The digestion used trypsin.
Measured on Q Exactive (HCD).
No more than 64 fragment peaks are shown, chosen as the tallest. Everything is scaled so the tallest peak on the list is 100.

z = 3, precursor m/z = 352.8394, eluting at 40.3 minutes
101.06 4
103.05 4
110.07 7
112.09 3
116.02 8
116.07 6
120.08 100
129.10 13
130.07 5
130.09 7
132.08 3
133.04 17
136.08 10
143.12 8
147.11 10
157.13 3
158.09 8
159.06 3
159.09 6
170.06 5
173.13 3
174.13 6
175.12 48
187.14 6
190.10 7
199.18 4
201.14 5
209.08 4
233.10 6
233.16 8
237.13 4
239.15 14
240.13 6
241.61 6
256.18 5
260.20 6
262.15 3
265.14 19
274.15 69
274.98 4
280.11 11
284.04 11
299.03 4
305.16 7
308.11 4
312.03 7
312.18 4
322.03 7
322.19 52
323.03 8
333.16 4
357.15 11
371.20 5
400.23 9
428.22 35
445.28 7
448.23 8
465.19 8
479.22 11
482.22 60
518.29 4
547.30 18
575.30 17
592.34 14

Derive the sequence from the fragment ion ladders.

Precursor neutral mass is 1055.496 Da (m/z 352.8394, charge state 3+).

The y series is read from the C-terminus and starts from water plus a proton (19.018):
y1 175.12: +156.10 = R
y2 322.19: +147.07 = F
y3 482.22: +160.03 = C(+57.02)
From the last y ion up to MH+: 574.28 = a gap (residues unknown)

The b series goes from the N-terminus, and its starting value is a proton (1.007):
b2 256.18: +255.17 = maybe R + V; order not shown
b3 371.20: +115.02 = D
b4 428.22: +57.02 = G
b5 575.30: +147.08 = F
From the end of the b ladder to the whole peptide (MH+, less water): 463.19 = a gap (residues unknown)

Result: <255.17>DGFC(cam)FR, incomplete where a mass is shown.

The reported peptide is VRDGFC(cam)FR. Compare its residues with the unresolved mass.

VR weighs 255.170, for the gap of 255.17.
Calculated mass 1055.497 Da; observed 1055.496 Da.

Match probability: 99%
Fragment annotation: 112.09: immonium R-NH3; 120.08: b2-NH3(2+); 133.04: immonium C(cam); 158.09: y1-NH3; 175.12: y1; 233.10: y3-NH3(2+); 239.15: b2-NH3; 241.61: y3(2+); 256.18: b2; 280.11: int FC(cam)-CO; 305.16: y2-NH3; 308.11: int FC(cam); 322.19: y2; 371.20: b3; 400.23: a4; 428.22: b4; 465.19: y3-NH3; 479.22: y7(2+); 482.22: y3; 547.30: a5; 575.30: b5